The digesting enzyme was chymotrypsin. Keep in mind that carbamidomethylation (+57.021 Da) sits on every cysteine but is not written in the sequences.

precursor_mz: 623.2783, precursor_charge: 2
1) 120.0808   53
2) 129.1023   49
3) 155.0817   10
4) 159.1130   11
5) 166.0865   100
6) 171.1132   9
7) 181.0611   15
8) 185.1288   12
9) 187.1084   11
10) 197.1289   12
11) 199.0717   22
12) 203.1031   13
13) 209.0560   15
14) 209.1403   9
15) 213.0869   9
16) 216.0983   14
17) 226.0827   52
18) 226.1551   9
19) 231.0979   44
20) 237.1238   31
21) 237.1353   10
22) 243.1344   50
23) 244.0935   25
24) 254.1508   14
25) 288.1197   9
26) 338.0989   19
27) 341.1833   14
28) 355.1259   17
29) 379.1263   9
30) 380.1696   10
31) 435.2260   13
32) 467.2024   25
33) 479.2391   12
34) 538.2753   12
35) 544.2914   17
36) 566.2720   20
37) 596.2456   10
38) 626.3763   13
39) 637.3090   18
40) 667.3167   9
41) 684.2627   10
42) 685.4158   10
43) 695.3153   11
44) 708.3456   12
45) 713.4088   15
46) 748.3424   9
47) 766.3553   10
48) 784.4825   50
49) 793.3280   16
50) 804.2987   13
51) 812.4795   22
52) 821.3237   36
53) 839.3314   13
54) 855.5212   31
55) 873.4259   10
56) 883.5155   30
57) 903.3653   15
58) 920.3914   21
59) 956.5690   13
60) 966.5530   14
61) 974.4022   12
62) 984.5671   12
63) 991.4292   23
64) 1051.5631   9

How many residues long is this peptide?
11 residues long.

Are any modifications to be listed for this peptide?
No modifications to list.

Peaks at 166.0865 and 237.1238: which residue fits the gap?
The gap is 71.0373, which matches alanine (A), residue mass 71.0371.

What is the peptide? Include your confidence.
ENESNQHVAAF [very strong]

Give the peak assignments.
immonium F 120.0808; y1 166.0865; a2 216.0983; b2-H2O 226.0827; y2 237.1238; b2 244.0935; b3-H2O 355.1259; internal NQH 380.1696; internal SNQH 467.2024; internal NQHV 479.2391; y5 544.2914; b6-H2O 684.2627; b7-H2O 821.3237; b7 839.3314; y8 873.4259; b8-H2O 920.3914; b9-H2O 991.4292

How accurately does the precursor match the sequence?
Error in ppm: -0.1 (calculated m/z 623.2784).